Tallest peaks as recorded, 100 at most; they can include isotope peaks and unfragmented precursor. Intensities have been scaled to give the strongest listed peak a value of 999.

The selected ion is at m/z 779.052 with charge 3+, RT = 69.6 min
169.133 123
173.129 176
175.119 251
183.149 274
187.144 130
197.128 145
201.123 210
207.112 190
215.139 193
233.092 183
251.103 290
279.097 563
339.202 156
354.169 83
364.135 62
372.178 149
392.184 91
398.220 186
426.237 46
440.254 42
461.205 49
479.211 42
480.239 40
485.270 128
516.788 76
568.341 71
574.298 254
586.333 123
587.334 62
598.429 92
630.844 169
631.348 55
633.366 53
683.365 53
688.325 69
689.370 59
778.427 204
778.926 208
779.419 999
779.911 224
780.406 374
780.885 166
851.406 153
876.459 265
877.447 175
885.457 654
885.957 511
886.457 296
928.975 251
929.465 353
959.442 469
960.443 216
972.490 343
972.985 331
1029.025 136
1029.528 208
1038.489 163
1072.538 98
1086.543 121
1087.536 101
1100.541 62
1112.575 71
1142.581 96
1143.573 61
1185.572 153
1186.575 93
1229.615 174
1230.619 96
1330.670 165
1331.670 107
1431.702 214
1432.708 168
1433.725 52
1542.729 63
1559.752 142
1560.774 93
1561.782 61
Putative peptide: YDLSSPIQTTSTLYERGFEK (99%)
Matched intensity: 41%
Backbone bonds with an ion: 11 of 19
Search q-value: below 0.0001
Organism: Mus musculus
Stretches of unproven order: P6-I7, T12-R16, G17-K20
Peak identities:
mz,ion
885.457,y15++
279.097,b2
885.957,y15++ iso1
972.490,y17++
972.985,y17++ iso1
886.457,y15++ iso2
251.103,a2
876.459,y15-H2O++
928.975,y16++
1431.702,y12
1029.528,y18++ iso1
1229.615,y10
1432.708,y12 iso1
1330.670,y11
339.202,internal PIQ
1559.752,y13
1029.025,y18++
1086.543,y19++
1331.670,y11 iso1
1230.619,y10 iso1
1142.581,y9
392.184,b3
1542.729,y13-NH3
461.205,b4-H2O
426.237,internal SPIQ
479.211,b4
480.239,y4

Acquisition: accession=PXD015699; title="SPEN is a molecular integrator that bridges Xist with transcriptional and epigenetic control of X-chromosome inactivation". This one is from Mus musculus. Experimental condition: material: nuclear extract; extract: GFP-trap immunoprecipitate. enzyme=trypsin. Which instrument and fragmentation? Q Exactive HF-X and HCD.